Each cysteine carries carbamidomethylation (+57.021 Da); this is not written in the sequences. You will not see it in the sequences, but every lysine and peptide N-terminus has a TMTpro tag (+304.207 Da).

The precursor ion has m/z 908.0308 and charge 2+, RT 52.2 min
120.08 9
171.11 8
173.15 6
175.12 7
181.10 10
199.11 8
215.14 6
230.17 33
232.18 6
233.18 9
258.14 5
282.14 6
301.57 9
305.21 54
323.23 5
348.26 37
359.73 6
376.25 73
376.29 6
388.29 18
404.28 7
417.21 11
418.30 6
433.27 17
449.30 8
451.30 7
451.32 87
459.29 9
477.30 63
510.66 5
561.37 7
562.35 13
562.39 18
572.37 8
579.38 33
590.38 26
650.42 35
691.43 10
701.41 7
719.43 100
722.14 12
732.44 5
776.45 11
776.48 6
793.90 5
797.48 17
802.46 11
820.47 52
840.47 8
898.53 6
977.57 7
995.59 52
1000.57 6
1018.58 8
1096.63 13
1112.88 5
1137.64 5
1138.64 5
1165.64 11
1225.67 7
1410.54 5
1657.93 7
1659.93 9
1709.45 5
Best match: ATLETPTFAQK - 0.99
Calculated monoisotopic mass: 1814.0435 Da; Error: +2.0 ppm; Backbone bonds with an ion: 10 of 10; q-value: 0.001; Residues the ladder does not order: none
Peak assignments:
mz,ion
120.08,Imm-F
171.11,int TP-28
181.10,int TP-18
199.11,int TP
215.14,int TL
305.21,intact tag
348.26,a1
376.25,b1
417.21,int PTFA
449.30,a2
451.32,y1
459.29,b2-18
477.30,b2
561.37,y2-18
562.35,y2-17
562.39,a3
572.37,b3-18
579.38,y2
590.38,b3
650.42,y3
691.43,a4
701.41,b4-18
719.43,b4
797.48,y4
802.46,b5-18
820.47,b5
898.53,y5
977.57,y6-18
995.59,y6
1000.57,b7-18
1018.58,b7
1096.63,y7
1137.64,a8
1138.64,a8 M+1
1165.64,b8
1225.67,y8

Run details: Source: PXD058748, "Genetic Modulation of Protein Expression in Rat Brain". Sample: Rattus norvegicus. Sample details: material: whole brain. Peptides were generated by digestion with trypsin. Instrument used: Orbitrap Fusion. Fragmentation used: HCD.